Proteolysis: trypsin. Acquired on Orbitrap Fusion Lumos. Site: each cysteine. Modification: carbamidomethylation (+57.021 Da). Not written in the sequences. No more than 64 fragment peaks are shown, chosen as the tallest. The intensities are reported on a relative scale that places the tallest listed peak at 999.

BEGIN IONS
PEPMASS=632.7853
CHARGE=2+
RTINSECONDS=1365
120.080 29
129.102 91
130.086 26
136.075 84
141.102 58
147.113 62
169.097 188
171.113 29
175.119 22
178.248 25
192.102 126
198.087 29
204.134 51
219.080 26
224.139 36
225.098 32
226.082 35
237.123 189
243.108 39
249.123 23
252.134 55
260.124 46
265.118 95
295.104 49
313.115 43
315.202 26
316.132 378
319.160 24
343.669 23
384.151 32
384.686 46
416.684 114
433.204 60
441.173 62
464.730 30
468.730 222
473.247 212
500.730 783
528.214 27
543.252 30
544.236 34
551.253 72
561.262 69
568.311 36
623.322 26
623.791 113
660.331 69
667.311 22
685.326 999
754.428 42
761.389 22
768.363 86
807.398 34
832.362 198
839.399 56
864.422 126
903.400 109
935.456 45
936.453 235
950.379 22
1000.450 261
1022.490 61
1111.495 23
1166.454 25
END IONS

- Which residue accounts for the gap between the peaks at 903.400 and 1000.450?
  With a residue mass of 97.053, proline (P) matches the gap of 97.050.

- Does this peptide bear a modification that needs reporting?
  Yes, it is modified: oxidation on M5.

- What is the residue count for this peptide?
  Length: 12 residues.

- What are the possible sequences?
  1. YTPAM[Oxidation]PDGRPSG (99%)

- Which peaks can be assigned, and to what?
  136.075 is Imm-Y | 141.102 is internal PA-28 | 169.097 is internal PA | 219.080 is internal AM[Oxidation] | 237.123 is a2 | 260.124 is y3 | 265.118 is b2 | 316.132 is internal PAM[Oxidation] | 384.686 is y8-64^2 | 416.684 is y8^2 | 433.204 is b4 | 468.730 is y10-64^2 | 473.247 is y5 | 500.730 is y10^2 | 528.214 is internal PAM[Oxidation]PD | 551.253 is y11^2 | 667.311 is y7-18 | 685.326 is y7 | 768.363 is y8-64 | 832.362 is y8 | 839.399 is y9-64 | 903.400 is y9 | 936.453 is y10-64 | 1000.450 is y10

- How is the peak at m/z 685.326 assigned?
  The peak at m/z 685.326 is the ion y7, which here means the last 7 residues (PDGRPSG), charge 1+.

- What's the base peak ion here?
  The peak at m/z 685.326 is assigned to y7, which represents the last 7 residues (PDGRPSG), charge 1+.